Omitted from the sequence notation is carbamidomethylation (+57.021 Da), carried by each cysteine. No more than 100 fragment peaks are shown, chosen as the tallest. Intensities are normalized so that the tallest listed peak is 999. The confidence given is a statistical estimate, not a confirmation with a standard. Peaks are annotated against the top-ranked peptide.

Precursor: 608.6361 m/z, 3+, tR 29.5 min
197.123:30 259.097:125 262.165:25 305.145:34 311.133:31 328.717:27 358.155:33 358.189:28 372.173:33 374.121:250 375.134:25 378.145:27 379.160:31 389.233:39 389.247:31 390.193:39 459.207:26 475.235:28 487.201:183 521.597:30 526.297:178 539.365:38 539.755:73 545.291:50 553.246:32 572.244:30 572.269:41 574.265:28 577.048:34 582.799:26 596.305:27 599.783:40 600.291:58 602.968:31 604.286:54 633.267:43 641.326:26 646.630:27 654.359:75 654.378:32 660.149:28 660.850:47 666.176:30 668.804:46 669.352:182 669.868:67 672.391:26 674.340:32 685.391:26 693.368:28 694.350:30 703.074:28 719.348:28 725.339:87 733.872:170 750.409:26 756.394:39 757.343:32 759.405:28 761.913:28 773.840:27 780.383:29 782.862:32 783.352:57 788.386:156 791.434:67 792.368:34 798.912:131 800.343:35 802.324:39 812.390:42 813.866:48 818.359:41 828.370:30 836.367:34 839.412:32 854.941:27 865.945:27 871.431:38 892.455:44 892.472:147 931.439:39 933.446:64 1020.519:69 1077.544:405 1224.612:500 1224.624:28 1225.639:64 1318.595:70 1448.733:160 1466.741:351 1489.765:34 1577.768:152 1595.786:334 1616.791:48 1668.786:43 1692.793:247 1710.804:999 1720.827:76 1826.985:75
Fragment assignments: {"389.233": "y3 +ELK", "526.297": "y4 +H", "654.359": "y5 +Q", "892.472": "y7 +TH", "1020.519": "y8 +Q", "1077.544": "y9 +G", "1224.612": "y10 +F", "669.352": "y11(2+) +L", "1466.741": "y12 +E", "733.872": "y12(2+)", "1595.786": "y13 +E", "1710.804": "y14 +D", "358.155": "b3 +IDE", "487.201": "b4 +E", "600.291": "b5 +L", "782.862": "b13(2+)", "839.412": "b14(2+) +L", "604.286": "y10-NH3(2+)", "660.850": "y11-NH3(2+)", "1448.733": "y12-H2O", "1577.768": "y13-H2O", "1692.793": "y14-H2O", "773.840": "b13-H2O(2+)", "459.207": "a4", "602.968": "precursor-NH3(3+)", "374.121": "internal DEE"}
Hits:
* IDEELFGQTHQHELK | confident
Modifications: none | Calculated mass: 1822.8850 Da | Precursor error: +0.8 ppm | Share of listed intensity explained: 60% | Backbone bonds with an ion: 13 of 14 | Source protein: E3 ubiquitin-protein ligase NEDD4 (Nedd4, P46935) | Residues: 689-703 | Observed mass: 1822.886 Da | Cleavage: one end was not made by the enzyme | Residues the ladder does not order: T9-H10

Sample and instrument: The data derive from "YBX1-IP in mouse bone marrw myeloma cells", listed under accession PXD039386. The sample comes from Mus musculus. The sample: material: bone marrow myeloma cells; treatment: immunoprecipitation with anti-YBX1 antibody; extract: YBX1 immunoprecipitate, in-gel trypsin digest. Proteins were subjected to digestion with trypsin. These are CID spectra acquired on Q Exactive HF.